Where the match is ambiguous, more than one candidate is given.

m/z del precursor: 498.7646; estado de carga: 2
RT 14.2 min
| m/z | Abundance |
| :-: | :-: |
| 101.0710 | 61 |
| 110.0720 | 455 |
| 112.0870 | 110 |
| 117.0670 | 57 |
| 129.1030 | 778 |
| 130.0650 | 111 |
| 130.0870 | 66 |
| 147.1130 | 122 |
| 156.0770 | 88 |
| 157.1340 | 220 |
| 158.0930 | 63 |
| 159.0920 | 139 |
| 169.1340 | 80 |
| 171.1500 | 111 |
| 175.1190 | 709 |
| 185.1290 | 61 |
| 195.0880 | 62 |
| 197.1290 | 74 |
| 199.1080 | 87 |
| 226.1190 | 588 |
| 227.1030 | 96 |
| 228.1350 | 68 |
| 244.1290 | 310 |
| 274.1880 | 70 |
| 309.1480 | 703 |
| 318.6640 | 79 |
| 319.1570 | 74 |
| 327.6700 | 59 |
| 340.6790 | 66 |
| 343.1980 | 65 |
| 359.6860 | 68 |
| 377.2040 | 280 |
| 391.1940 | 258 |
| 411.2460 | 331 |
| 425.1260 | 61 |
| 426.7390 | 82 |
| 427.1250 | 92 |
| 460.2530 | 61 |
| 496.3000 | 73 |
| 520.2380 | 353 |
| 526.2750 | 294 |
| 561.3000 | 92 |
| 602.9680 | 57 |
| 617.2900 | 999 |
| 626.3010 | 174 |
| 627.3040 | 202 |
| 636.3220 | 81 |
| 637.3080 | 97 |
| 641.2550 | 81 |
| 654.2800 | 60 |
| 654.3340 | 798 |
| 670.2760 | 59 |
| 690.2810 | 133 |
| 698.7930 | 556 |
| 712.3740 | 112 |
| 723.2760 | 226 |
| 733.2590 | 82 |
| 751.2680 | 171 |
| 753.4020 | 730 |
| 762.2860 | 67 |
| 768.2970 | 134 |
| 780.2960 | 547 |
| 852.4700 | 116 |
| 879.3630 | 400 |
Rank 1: GSVVQDHVR
How sure: almost certain, 99%
Other possibilities: n/a
Modified residues: none | Monoisotopic mass: 995.5148 Da | Matched intensity: 41% | Backbone bonds with an ion: 7 of 8 | Order not fixed by the main ion series: G1-S2
Peak labels:
101.0710: imm Q
110.0720: imm H
112.0870: imm R-17
117.0670: a2
158.0930: y1-17
175.1190: y1
226.1190: b3-18
244.1290: b3
274.1880: y2
318.6640: y5-18^2
319.1570: y5-17^2
327.6700: y5^2
343.1980: b4
377.2040: y6^2
411.2460: y3
426.7390: y7^2
526.2750: y4
636.3220: y5-18
637.3080: y5-17
654.3340: y5
753.4020: y6
852.4700: y7

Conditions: Proteins were cut into peptides with trypsin. The spectra were recorded on Q Exactive HF-X.